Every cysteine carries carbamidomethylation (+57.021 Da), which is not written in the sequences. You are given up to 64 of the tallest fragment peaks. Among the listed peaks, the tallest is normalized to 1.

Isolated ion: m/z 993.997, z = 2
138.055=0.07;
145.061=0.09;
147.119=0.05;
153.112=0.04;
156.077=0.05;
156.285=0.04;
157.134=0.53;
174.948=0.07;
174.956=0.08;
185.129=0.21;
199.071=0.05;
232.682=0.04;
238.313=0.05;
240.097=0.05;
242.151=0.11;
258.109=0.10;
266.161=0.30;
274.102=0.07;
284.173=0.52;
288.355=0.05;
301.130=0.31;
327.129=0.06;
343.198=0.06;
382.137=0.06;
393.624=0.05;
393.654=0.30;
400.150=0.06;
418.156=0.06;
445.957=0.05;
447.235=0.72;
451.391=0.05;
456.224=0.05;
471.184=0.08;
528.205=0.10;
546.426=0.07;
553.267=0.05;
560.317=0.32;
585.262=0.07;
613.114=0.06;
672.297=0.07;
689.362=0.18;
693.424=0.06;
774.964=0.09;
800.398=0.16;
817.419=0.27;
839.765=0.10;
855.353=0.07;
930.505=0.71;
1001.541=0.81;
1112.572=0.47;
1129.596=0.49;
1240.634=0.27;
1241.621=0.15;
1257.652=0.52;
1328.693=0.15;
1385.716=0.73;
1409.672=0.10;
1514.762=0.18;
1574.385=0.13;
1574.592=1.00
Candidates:
* AIGSGSEGAQQALQEIYHK | confident
Modifications: none
Elemental formula: C85H135N25O30
Theoretical neutral mass: 1985.9807 Da
Share of listed intensity explained: 70%
Protein: Proteasome subunit alpha type (A0A3Q0KE53)
Position in protein: 169-187
Order not fixed by the main ion series: A1-I2, S4-S6, H18-K19
Assigned peaks: y_2 = 284.173, y_3 = 447.235, y_4 = 560.317, y_5 = 689.362, y_6 = 817.419, y_7 = 930.505, y_8 = 1001.541, y_9 = 1129.596, y_10 = 1257.652, y_11 = 1328.693, y_12 = 1385.716, y_13 = 1514.762, b_2 = 185.129, b_3 = 242.151, y_2-H2O = 266.161, y_6-NH3 = 800.398, y_9-NH3 = 1112.572, y_10-NH3 = 1240.634, b_15-H2O = 1409.672, a_2 = 157.134, int. GS = 145.061, int. QE-H2O = 240.097, int. QE = 258.109, int. GSE = 274.102, int. YH = 301.130

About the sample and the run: Sample from Schistosoma mansoni. The sample: material: esophageal fragment; time: adult, 45 days after mouse infection. For digestion, trypsin was used.